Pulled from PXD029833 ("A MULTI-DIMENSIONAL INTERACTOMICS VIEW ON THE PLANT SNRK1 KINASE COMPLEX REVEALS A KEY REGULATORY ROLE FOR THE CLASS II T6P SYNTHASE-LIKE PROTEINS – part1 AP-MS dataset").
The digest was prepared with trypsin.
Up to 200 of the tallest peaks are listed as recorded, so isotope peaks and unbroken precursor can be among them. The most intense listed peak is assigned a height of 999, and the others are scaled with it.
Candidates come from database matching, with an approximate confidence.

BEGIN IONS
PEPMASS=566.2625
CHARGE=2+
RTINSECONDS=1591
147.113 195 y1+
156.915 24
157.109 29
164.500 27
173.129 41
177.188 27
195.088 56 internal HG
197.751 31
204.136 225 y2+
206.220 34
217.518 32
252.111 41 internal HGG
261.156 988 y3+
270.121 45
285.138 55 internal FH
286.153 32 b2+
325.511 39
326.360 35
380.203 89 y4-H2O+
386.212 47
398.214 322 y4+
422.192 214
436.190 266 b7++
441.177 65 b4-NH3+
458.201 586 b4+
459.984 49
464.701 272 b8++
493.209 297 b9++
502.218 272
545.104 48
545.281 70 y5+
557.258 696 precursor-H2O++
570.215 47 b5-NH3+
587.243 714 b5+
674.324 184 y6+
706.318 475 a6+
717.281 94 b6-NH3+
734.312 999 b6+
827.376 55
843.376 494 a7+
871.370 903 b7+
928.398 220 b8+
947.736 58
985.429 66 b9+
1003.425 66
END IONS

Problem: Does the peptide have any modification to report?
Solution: No, none.

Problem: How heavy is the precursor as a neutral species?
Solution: 1130.510 Da, obtained as 2 × (m/z − 1.00728).

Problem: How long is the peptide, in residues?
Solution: Peptide length = 10 residues.

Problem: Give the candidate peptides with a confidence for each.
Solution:
* REGDEFHGGK: 99%

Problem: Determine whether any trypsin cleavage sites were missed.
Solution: Count: 1. Location: after R1.

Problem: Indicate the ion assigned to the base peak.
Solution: The ion observed at m/z 734.312 is b6+. It represents the first 6 residues (REGDEF), charge 1+.

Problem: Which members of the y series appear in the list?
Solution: y1, y2, y3, y4, y5 and y6.

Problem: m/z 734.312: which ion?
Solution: The m/z 734.312 peak is b6+, meaning the first 6 residues (REGDEF), charge 1+.